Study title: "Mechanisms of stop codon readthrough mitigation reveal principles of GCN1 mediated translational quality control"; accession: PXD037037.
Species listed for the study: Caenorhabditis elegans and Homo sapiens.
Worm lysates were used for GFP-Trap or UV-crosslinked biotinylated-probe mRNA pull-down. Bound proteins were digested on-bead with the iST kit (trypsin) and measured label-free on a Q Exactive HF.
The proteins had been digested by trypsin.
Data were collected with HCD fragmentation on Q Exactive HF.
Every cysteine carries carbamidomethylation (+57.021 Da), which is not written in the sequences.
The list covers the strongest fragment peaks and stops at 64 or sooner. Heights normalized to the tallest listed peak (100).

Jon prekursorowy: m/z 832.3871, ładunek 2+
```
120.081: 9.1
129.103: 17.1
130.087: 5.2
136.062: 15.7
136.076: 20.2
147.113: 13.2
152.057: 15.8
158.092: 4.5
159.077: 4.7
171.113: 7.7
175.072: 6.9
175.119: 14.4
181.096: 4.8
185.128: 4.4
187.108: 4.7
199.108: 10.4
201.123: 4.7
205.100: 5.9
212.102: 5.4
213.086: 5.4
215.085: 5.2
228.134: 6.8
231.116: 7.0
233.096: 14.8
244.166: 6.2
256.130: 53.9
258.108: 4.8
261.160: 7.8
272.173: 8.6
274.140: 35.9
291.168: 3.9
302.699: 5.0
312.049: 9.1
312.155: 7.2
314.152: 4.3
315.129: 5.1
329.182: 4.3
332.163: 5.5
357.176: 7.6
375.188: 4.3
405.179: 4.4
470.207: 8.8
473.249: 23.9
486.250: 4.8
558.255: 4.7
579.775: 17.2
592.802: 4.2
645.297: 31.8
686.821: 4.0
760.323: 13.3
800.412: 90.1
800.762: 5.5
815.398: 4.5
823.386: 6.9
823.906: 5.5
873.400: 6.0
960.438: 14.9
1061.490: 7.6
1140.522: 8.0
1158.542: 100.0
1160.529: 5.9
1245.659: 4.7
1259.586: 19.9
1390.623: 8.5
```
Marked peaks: {"y1 +R": 175.119, "y2 +P": 272.173, "y4 +NS": 473.249, "y6 +GD": 645.297, "y7 +D": 760.323, "y8 +L": 873.400, "y9 +S": 960.438, "y10 +T": 1061.490, "y11 +P": 1158.542, "y11++": 579.775, "y12 +T": 1259.586, "y13 +M": 1390.623, "b2 +SS": 175.072, "b3 +V": 274.140, "b4 +M": 405.179, "y1-NH3": 158.092, "y11-H2O": 1140.522, "y13-H2O++": 686.821, "b3-H2O": 256.130, "prec-H2O++": 823.386, "internal TP-CO": 171.113, "internal TP-H2O": 181.096, "internal SV": 187.108, "internal TP": 199.108, "internal SL": 201.123, "internal MT-CO": 205.100, "internal MT-H2O": 215.085, "internal VM": 231.116, "internal MT": 233.096, "internal VMT-H2O": 314.152, "internal VMT": 332.163}
Candidates:
1. SSVMTPTSLDGDNSPR (confidence 99%)
Modified residues: none
Theoretical neutral mass: 1662.7519 Da
Error: +4.6 ppm
Intensity explained: 59%
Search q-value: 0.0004
Species: Caenorhabditis elegans
Neutral mass: 1662.760 Da